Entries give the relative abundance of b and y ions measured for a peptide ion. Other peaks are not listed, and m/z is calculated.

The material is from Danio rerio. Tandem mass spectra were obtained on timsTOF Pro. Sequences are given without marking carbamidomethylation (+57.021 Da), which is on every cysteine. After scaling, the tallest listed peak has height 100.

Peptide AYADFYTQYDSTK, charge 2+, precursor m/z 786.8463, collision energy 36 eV
* 842.389:100.0% <y(7)>
* 1005.452:83.4% <y(8)>
* 421.172:81.2% <b(4)>
* 741.341:62.4% <y(6)>
* 1267.548:42.8% <y(10)>
* 335.193:42.1% <y(3)>
* 731.304:38.4% <b(6)>
* 306.145:36.8% <b(3)>
* 613.283:33.8% <y(5)>
* 568.240:33.1% <b(5)>
* 960.410:31.6% <b(8)>
* 450.219:29.3% <y(4)>
* 832.351:20.3% <b(7)>
* 1338.585:19.5% <y(11)>
* 1123.473:15.0% <b(9)>
* 1238.500:14.3% <b(10)>
* 235.108:7.5% <b(2)>
* 1152.521:6.8% <y(9)>

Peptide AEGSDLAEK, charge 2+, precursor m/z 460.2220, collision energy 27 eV
* 460.277:100.0% <y(4)>
* 575.304:100.0% <y(5)>
* 719.357:85.9% <y(7)>
* 276.155:63.0% <y(2)>
* 573.251:45.7% <b(6)>
* 347.193:43.5% <y(3)>
* 662.336:25.0% <y(6)>
* 848.400:22.8% <y(8)>
* 460.167:9.8% <b(5)>

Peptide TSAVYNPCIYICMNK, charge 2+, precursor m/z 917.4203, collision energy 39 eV
* 552.227:100.0% <y(4)>
* 392.196:62.9% <y(3)>
* 260.124:39.1% <b(3)>
* 359.193:36.4% <b(4)>
* 636.299:36.4% <b(6)>
* 522.256:34.4% <b(5)>
* 733.352:29.8% <b(7)>
* 1006.466:29.2% <b(9)>
* 828.374:27.8% <y(6)>
* 1198.542:25.8% <y(9)>
* 1475.648:17.9% <y(11)>
* 665.311:13.2% <y(5)>
* 941.458:7.3% <y(7)>

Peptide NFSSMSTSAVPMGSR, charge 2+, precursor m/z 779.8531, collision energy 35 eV
* 547.266:100.0% <y(5)>
* 717.371:27.2% <y(7)>
* 804.403:26.5% <y(8)>
* 992.483:21.6% <y(10)>
* 262.119:19.2% <b(2)>
* 654.255:15.3% <b(6)>
* 349.151:15.1% <b(3)>
* 646.334:14.8% <y(6)>
* 319.172:14.1% <y(3)>
* 1123.523:12.4% <y(11)>
* 567.223:11.7% <b(5)>
* 262.151:11.2% <y(2)>
* 842.335:11.2% <b(8)>
* 1297.555:11.2% <b(13)>
* 436.183:9.9% <b(4)>
* 1210.555:9.5% <y(12)>
* 905.451:7.3% <y(9)>
* 755.303:6.6% <b(7)>
* 913.372:3.2% <b(9)>
* 1109.493:2.7% <b(11)>
* 450.213:2.4% <y(4)>
* 1297.588:2.4% <y(13)>
* 1012.440:2.2% <b(10)>

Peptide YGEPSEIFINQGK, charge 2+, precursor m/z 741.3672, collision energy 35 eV
* 332.193:100.0% <y(3)>
* 221.092:86.4% <b(2)>
* 559.320:83.9% <y(5)>
* 534.219:79.0% <b(5)>
* 819.472:74.1% <y(7)>
* 1318.664:60.5% <y(12)>
* 446.236:54.3% <y(4)>
* 1132.600:54.3% <y(10)>
* 663.262:50.6% <b(6)>
* 1036.499:50.6% <b(9)>
* 1150.542:40.7% <b(10)>
* 948.515:34.6% <y(8)>
* 350.135:29.6% <b(3)>
* 447.187:29.6% <b(4)>
* 706.388:28.4% <y(6)>
* 776.346:25.9% <b(7)>
* 1035.547:17.3% <y(9)>
* 1261.642:16.1% <y(11)>
* 204.134:12.3% <y(2)>
* 923.415:11.1% <b(8)>

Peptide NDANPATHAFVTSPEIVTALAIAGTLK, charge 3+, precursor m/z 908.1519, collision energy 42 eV
* 857.545:100.0% <y(9)>
* 673.424:87.3% <y(7)>
* 958.593:87.3% <y(10)>
* 1057.662:84.9% <y(11)>
* 786.508:76.2% <y(8)>
* 446.699:61.9% <b(9)++>
* 415.157:61.1% <b(4)>
* 602.387:60.3% <y(6)>
* 933.455:57.1% <b(18)++>
* 418.266:54.8% <y(4)>
* 892.391:54.8% <b(9)>
* 301.114:52.4% <b(3)>
* 1138.528:52.4% <b(11)>
* 712.334:50.0% <b(14)++>
* 1170.746:46.0% <y(12)>
* 489.303:45.2% <y(5)>
* 529.334:44.4% <y(11)++>
* 742.440:44.4% <y(15)++>
* 1153.095:42.1% <b(23)++>
* 520.233:40.5% <b(10)++>
* 833.397:40.5% <b(16)++>
* 512.210:38.1% <b(5)>
* 583.247:38.1% <b(6)>
* 882.931:35.7% <b(17)++>
* 698.924:34.1% <y(14)++>
* 569.767:32.5% <b(11)++>
* 776.855:31.7% <b(15)++>
* 260.197:30.2% <y(2)>
* 429.276:30.2% <y(9)++>
* 968.974:30.2% <b(19)++>
* 230.077:28.6% <b(2)>
* 620.291:28.6% <b(12)++>
* 951.551:27.8% <y(19)++>
* 1025.516:27.8% <b(20)++>
* 1154.649:27.8% <y(23)++>
* 1326.607:25.4% <b(13)>
* 663.807:24.6% <b(13)++>
* 1061.034:24.6% <b(21)++>
* 842.498:22.2% <y(17)++>
* 1211.671:20.6% <y(24)++>
* 684.295:16.7% <b(7)>
* 821.354:16.7% <b(8)>
* 1039.459:16.7% <b(10)>
* 1299.788:14.3% <y(13)>
* 1396.841:8.7% <y(14)>
* 1070.604:7.9% <y(21)++>
* 1117.576:7.9% <b(22)++>
* 361.245:7.1% <y(3)>
* 1239.575:7.1% <b(12)>

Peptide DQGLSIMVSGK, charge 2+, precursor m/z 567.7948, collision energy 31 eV
* 244.093:100.0% <b(2)>
* 614.314:46.4% <b(6)>
* 721.391:45.6% <y(7)>
* 501.230:43.2% <b(5)>
* 521.275:40.0% <y(5)>
* 390.235:37.6% <y(4)>
* 291.166:32.8% <y(3)>
* 891.497:32.8% <y(9)>
* 301.114:28.0% <b(3)>
* 834.475:22.4% <y(8)>
* 634.359:16.8% <y(6)>

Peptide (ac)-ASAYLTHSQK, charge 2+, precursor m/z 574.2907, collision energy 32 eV
* 600.310:100.0% <y(5)>
* 499.262:67.1% <y(4)>
* 548.271:61.7% <b(5)>
* 713.394:60.5% <y(6)>
* 272.124:59.3% <b(3)>
* 362.203:43.7% <y(3)>
* 275.171:39.5% <y(2)>
* 435.187:31.1% <b(4)>
* 1034.526:25.8% <y(9)>
* 947.495:24.0% <y(8)>
* 873.410:22.2% <b(8)>
* 876.457:16.2% <y(7)>
* 1001.469:13.2% <b(9)>
* 649.319:12.6% <b(6)>
* 201.087:12.0% <b(2)>

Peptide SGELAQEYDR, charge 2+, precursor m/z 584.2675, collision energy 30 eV
* 458.225:100.0% <b(5)>
* 274.103:67.9% <b(3)>
* 453.209:67.9% <y(3)>
* 387.187:56.0% <b(4)>
* 710.310:48.8% <y(5)>
* 582.252:45.2% <y(4)>
* 715.326:42.8% <b(7)>
* 1080.496:41.7% <y(9)>
* 894.432:40.5% <y(7)>
* 586.283:36.9% <b(6)>
* 781.348:29.8% <y(6)>